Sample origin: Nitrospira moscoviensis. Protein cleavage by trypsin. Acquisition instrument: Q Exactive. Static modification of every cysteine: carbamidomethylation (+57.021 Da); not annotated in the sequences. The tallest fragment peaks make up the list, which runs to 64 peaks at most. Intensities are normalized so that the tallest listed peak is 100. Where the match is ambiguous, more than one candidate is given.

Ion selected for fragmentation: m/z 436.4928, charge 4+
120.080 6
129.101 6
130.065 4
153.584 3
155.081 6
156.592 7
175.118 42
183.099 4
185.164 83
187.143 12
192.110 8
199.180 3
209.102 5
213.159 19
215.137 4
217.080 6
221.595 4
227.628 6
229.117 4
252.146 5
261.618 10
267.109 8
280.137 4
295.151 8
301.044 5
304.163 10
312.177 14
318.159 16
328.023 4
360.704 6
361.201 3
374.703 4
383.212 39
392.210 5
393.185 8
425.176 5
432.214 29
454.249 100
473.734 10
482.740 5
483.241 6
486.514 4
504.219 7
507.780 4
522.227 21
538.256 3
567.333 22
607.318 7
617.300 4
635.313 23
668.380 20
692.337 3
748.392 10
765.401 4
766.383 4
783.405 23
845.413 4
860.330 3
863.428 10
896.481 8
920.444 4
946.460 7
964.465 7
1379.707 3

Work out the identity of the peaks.
| m/z | ion |
|---|---|
| 175.118 | y1 |
| 312.177 | y2 |
| 156.592 | y2^2+ |
| 383.212 | y3 |
| 192.110 | y3^2+ |
| 454.249 | y4 |
| 227.628 | y4^2+ |
| 567.333 | y5 |
| 668.380 | y6 |
| 783.405 | y7 |
| 392.210 | y7^2+ |
| 896.481 | y8 |
| 213.159 | b2 |
| 295.151 | y2-NH3 |
| 765.401 | y7-H2O |
| 766.383 | y7-NH3 |
| 185.164 | a2 |
| 155.081 | PG internal |
| 187.143 | TL-CO internal |
| 209.102 | AH internal |
| 215.137 | TL internal |
| 217.080 | DT internal |
| 229.117 | LD internal |
| 267.109 | HE internal |
| 280.137 | AAH internal |
| 393.185 | PGTH internal |
| 425.176 | GTHE internal |
| 522.227 | PGTHE internal |
| 635.313 | PGTHEL internal |

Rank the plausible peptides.
VLPGTHELLDTLAAHR (99%)